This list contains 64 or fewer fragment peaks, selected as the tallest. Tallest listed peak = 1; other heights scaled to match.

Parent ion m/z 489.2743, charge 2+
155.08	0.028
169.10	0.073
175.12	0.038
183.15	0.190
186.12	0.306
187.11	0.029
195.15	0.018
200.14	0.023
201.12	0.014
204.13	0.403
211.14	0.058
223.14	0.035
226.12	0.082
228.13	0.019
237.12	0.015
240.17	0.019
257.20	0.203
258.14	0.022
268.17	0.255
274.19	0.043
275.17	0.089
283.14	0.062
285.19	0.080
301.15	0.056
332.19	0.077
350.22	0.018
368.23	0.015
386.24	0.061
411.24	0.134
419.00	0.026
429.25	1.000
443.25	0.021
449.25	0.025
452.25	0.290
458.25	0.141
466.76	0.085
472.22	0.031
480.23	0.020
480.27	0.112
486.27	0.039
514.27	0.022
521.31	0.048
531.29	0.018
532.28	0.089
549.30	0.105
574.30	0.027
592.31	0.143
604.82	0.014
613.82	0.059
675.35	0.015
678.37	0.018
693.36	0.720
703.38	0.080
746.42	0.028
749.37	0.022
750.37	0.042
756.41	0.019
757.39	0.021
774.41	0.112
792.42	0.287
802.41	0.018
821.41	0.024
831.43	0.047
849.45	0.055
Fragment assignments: y2 204.13 | y3 275.17 | y4 332.19 | y5 429.25 | y6 592.31 | y7 693.36 | y8 792.42 | b2 285.19 | b3 386.24 | b4 549.30 | b6 703.38 | b7 774.41 | b8 831.43 | y2-H2O 186.12 | y2-NH3 187.11 | y3-NH3 258.14 | y7-H2O 675.35 | b2-NH3 268.17 | b3-H2O 368.23 | b4-H2O 531.29 | b4-NH3 532.28 | b7-H2O 756.41 | b7-NH3 757.39 | a2 257.20 | a4 521.31 | a7 746.42 | prec-H2O++ 480.27 | internal PG 155.08 | internal VT 201.12 | internal PGA 226.12 | internal PGAG 283.14
Leading candidate: K(+57.02)VTYPGAGK
Probability: 45%
Could also be: (+57.02)-KVTYPGAGK [40%]
Protein: Nibrin (NBN, O60934); Precursor neutral mass: 976.534 Da

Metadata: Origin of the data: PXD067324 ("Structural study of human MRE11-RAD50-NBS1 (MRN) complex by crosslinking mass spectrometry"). Species of origin: Homo sapiens. MRN (Expi293F) with 80 bp dsDNA, ATP and ATM crosslinked with BS3, SDS-PAGE, in-gel trypsin digestion, C18 StageTips; EASY-nLC 1200 55 cm C18 column, Orbitrap Exploris 480 DDA top10, stepped HCD; xiSEARCH crosslink search. Experimental condition: material: purified recombinant MRN complex with ATM and DNA; strain: Expi293F (expression host); treatment: BS3 crosslinking with 80 bp dsDNA, ATP and ATM; extract: in-gel trypsin digest. Protease: trypsin. Instrument for these spectra: Orbitrap Exploris 480. The software merged each recognised isotope cluster into one peak at charge 1.